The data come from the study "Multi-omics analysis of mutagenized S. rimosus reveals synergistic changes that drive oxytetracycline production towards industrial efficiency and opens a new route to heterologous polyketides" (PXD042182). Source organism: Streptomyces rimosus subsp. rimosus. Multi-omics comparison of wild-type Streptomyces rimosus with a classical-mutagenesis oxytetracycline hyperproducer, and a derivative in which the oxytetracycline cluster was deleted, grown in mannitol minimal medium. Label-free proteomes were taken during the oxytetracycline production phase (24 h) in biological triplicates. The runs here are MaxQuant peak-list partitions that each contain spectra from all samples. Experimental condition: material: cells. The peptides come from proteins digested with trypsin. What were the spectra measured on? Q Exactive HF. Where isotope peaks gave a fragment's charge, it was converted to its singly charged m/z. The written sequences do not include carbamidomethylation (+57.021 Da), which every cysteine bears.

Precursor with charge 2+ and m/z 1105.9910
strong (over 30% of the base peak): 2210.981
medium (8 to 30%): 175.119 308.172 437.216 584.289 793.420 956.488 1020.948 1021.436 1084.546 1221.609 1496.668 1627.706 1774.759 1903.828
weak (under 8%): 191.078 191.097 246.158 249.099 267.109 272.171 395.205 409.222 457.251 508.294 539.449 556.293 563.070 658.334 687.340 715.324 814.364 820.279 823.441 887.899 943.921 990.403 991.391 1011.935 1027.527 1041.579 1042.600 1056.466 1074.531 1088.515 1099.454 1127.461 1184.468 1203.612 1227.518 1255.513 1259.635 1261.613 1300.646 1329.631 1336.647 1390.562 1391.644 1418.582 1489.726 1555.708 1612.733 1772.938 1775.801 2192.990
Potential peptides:
1) VAHEFMCDHGAYPSTLGYR - confident
Modified residues: only the fixed ones
Elemental formula: C97H139N27O29S2
Calculated monoisotopic mass: 2209.9673 Da
Precursor error: +0.0 ppm
Backbone bonds with an ion: 15 of 18
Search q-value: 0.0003
Source protein: Methionine aminopeptidase (map2, A0ABY3ZA35)
Species: Streptomyces rimosus
Precursor neutral mass: 2209.967 Da
Order not shown by the fragments: P13-T15, G17-Y18
Annotated peaks:
y1: 175.119
int. HE-H2O: 249.099
int. HE: 267.109
b3: 308.172
y3: 395.205
a4: 409.222
b4: 437.216
y4: 508.294
a5: 556.293
b5: 584.289
b6: 715.324
y7: 793.420
y14++: 814.364
y15++: 887.899
y8: 956.488
b8: 990.403
y17-H2O++: 1011.935
y17++: 1020.948
y9: 1027.527
y18++: 1056.466
y10: 1084.546
a9: 1099.454
b9: 1127.461
b10: 1184.468
y11-H2O: 1203.612
y11: 1221.609
a11: 1227.518
b11: 1255.513
y12: 1336.647
b12: 1418.582
y13: 1496.668
y14: 1627.706
y15: 1774.759
y16: 1903.828
parent: 2210.981